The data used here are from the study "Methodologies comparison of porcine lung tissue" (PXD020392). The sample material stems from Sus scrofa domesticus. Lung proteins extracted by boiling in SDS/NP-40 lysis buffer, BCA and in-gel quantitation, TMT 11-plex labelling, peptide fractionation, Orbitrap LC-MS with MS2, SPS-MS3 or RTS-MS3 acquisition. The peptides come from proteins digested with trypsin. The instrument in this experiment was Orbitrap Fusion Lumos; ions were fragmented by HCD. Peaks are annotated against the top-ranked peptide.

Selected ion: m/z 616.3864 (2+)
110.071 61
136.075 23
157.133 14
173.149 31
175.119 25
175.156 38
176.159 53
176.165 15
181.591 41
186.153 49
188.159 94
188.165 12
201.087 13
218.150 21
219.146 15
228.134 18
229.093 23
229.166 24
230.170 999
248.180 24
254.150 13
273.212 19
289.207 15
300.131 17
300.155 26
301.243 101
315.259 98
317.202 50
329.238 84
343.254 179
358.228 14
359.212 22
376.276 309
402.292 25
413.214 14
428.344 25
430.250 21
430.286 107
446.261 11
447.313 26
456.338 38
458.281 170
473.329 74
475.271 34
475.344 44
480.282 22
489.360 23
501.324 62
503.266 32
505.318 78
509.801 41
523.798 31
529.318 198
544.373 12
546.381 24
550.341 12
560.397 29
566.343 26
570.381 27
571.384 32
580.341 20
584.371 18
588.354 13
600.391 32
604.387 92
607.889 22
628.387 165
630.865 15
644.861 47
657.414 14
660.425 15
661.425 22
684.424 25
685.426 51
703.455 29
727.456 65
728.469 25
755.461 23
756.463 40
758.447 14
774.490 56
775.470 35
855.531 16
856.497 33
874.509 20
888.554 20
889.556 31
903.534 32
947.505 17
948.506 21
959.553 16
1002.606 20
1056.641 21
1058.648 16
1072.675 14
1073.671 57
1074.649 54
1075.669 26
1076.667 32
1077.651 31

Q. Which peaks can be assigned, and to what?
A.
y1	376.28
y2	505.32
y3	604.39
y4	703.46
y5	774.49
y6	903.53
b1	329.24
b2	458.28
b3	529.32
b4	628.39
b5	727.46
b6	856.50
a1	301.24
a2	430.29
a3	501.32
a4	600.39
internal EAV	300.16
tag ion	230.17

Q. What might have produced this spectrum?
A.
  (tmt)-VEAVVEK(tmt)	confident, 99%
Looks chimeric with: (tmt)-LINNAVK(tmt) (2+), giving b2 456.34, y2 475.34, y3 546.38, b3 570.38, y4 660.43, b4 684.42, b5 755.46